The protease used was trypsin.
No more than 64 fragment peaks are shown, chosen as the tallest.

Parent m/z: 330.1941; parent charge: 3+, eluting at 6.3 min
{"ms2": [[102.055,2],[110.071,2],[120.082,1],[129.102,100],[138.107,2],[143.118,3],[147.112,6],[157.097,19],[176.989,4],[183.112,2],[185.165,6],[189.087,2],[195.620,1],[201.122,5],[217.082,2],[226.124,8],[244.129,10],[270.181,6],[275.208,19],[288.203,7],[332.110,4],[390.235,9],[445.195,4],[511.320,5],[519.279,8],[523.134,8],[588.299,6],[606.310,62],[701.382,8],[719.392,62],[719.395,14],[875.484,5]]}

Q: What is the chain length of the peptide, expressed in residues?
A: A total of 9 residues.

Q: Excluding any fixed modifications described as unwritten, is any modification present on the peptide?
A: No, there is none to report.

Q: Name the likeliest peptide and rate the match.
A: {"IGVLSEDKK": "confident, 99%"}

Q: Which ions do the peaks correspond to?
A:
* 102.055 = imm E
* 129.102 = y1-18
* 138.107 = y2(2+)
* 143.118 = a2
* 147.112 = y1
* 157.097 = GV internal
* 183.112 = LS-18 internal
* 189.087 = SE-28 internal
* 195.620 = y3(2+)
* 201.122 = LS internal
* 217.082 = SE internal
* 244.129 = DK internal
* 270.181 = b3
* 275.208 = y2
* 332.110 = SED internal
* 390.235 = y3
* 445.195 = LSED internal
* 519.279 = y4
* 588.299 = y5-18
* 606.310 = y5
* 701.382 = y6-18
* 719.392 = y6
* 875.484 = y8

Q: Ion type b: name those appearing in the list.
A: b3.